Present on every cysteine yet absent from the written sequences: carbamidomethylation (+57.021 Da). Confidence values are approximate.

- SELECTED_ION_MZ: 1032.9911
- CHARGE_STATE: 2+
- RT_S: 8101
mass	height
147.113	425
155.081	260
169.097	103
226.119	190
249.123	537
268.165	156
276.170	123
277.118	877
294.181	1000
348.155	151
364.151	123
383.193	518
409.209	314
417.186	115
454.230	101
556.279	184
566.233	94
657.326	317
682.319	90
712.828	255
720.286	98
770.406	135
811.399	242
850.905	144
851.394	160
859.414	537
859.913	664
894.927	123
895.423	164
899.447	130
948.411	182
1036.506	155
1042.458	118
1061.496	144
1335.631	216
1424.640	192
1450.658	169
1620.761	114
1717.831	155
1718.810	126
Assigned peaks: y1 at 147.113; internal-PG at 155.081; internal-AP at 169.097; internal-APG at 226.119; a2 at 249.123; internal-PGL at 268.165; y2-H2O at 276.170; b2 at 277.118; y2 at 294.181; b3 at 348.155; internal-TFD at 364.151; internal-PGLD at 383.193; y3 at 409.209; y4 at 556.279; y5 at 657.326; y6 at 770.406; y15-NH3²⁺ at 850.905; y15²⁺ at 859.414; y15²⁺ M+1 at 859.913; y16²⁺ at 894.927; y16²⁺ M+1 at 895.423; y7 at 899.447; y8 at 1036.506; y11 at 1335.631; y12 at 1450.658; y14 at 1620.761; y15 at 1717.831
Match: FEAPGLDGNQHEITFDFK (0.99)
PTMs: none
Elemental formula: C94H133N23O30
Precursor error: +4.2 ppm
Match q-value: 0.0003
Observed mass: 2063.968 Da

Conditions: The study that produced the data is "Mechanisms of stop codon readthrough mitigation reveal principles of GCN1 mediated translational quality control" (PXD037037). The study covers Caenorhabditis elegans and Homo sapiens. Digestion protease: trypsin. MS instrument: Q Exactive HF | fragmentation: HCD.